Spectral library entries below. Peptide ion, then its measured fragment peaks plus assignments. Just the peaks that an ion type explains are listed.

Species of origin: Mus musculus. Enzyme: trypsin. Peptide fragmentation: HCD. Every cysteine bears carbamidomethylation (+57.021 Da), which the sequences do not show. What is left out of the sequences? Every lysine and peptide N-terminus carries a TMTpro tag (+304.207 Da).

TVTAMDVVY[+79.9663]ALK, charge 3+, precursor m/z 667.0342
216.043 171 [Imm-Y(ph)]
247.075 125 [MD internal]
305.215 117 [tag ion]
315.111 95 [VY[+79.9663]-CO internal]
318.113 92 [AMD internal]
343.106 241 [VY[+79.9663] internal]
406.263 113 [b1]
414.144 99 [VY[+79.9663]A internal]
419.161 54 [TAMD internal]
442.175 50 [VVY[+79.9663] internal]
451.321 892 [y1]
505.332 218 [b2]
564.406 405 [y2]
588.370 104 [b3-H2O]
606.380 298 [b3]
635.443 359 [y3]
659.407 53 [b4-H2O]
677.417 557 [b4]
808.459 102 [b5]
878.474 276 [y4]
923.483 1000 [b6]
977.542 52 [y5]
978.545 56 [y5 iso1]
1022.554 201 [b7]
Estimated confidence: 99%

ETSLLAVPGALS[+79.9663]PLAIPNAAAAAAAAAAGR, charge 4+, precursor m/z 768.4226
155.082 98 [PG internal]
212.103 278 [PN internal]
226.119 174 [PGA internal]
283.141 310 [PNA internal]
285.156 96 [AAAA internal]
354.178 123 [PNAA internal]
374.215 104 [y4]
445.252 139 [y5]
516.290 247 [y6]
587.327 284 [y7]
604.327 127 [b3-H2O]
622.338 289 [b3]
658.364 324 [y8]
729.402 368 [y9]
735.422 1000 [b4]
800.439 336 [y10]
848.507 473 [b5]
871.476 191 [y11]
919.544 882 [b6]
1018.612 502 [b7]
1153.610 838 [y14]
1266.696 96 [y15]
Estimated confidence: 99%